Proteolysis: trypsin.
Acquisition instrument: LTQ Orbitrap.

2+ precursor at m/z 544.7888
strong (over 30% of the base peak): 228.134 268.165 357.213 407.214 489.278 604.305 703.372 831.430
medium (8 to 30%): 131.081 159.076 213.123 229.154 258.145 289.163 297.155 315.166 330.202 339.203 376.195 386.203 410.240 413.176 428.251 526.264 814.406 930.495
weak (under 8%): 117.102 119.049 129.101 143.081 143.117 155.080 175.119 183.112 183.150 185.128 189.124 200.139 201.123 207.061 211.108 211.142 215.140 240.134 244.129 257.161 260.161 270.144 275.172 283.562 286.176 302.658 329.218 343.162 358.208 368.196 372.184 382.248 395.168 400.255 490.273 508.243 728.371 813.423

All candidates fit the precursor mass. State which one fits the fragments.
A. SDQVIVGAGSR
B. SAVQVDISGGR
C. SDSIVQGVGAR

Option B, SAVQVDISGGR. b and y ions matched to peaks: 1 for A, 12 for B and 1 for C.

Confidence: very high, 99%
Assigned peaks: y1 175.119, y3 289.163, y4 376.195, y5 489.278, y6 604.305, y6 2+ 302.658, y7 703.372, y8 831.430, y9 930.495, b2 159.076, b3 258.145, b4 386.203, y8-H2O 813.423, y8-NH3 814.406, y8-H2O 2+ 407.214, b3-H2O 240.134, b4-H2O 368.196, a2 131.081, a4 358.208, int. IS-H2O 183.112, int. VQ-CO 200.139, int. IS 201.123, int. VQ 228.134, int. ISGG 315.166, int. QVD 343.162